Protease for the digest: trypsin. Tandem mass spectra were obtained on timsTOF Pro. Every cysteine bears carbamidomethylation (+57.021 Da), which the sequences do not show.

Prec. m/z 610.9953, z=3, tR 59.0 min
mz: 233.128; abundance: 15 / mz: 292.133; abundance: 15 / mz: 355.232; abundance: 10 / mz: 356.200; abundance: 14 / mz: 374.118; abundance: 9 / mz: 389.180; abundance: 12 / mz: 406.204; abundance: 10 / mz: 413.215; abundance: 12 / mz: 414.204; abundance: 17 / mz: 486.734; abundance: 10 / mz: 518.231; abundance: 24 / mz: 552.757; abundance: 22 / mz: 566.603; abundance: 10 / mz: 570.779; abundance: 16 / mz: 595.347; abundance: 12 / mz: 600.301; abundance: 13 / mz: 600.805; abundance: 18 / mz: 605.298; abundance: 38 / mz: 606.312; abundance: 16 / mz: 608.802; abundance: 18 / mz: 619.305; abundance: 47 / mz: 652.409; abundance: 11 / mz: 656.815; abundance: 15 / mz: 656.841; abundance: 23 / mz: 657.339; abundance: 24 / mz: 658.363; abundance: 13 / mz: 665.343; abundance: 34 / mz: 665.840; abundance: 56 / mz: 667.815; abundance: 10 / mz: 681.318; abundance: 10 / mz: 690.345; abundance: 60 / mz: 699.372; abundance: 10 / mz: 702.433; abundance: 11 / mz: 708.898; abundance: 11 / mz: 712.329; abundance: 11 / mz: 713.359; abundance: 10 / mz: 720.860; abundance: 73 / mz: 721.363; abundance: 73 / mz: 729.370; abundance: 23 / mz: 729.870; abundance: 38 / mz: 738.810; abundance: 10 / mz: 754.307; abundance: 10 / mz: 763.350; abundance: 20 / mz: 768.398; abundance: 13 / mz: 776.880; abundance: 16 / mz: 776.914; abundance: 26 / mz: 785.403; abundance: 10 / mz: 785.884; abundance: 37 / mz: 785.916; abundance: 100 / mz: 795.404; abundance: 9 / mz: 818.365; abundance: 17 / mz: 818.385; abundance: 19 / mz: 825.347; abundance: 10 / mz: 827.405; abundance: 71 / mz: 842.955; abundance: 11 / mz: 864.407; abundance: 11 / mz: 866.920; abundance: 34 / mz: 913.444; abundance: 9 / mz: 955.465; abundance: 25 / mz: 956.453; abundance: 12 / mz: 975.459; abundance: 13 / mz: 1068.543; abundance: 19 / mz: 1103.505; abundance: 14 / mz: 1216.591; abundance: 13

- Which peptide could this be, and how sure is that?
  FILQILEGVHHMHEK (firm, 99%)

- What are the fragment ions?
  413.215 y3 | 681.318 y5 | 818.365 y6 | 1103.505 y9 | 1216.591 y10 | 608.802 y10^2 | 665.343 y11^2 | 729.370 y12^2 | 785.916 y13^2 | 956.453 y8-18 | 656.815 y11-17^2 | 720.860 y12-17^2 | 776.914 y13-18^2 | 355.232 int(ILQ) | 721.363 y12-17^2 M+1 | 729.870 y12^2 M+1

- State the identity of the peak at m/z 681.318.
  The ion y5 gives the peak at m/z 681.318; it corresponds to the last 5 residues (HMHEK), charge 1+.

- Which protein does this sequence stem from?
  Non-specific serine/threonine protein kinase (EDS130_LOCUS20945, A0A814QIJ2, Adineta ricciae), residues 101 to 115; it is shared, with other genes numbering 1.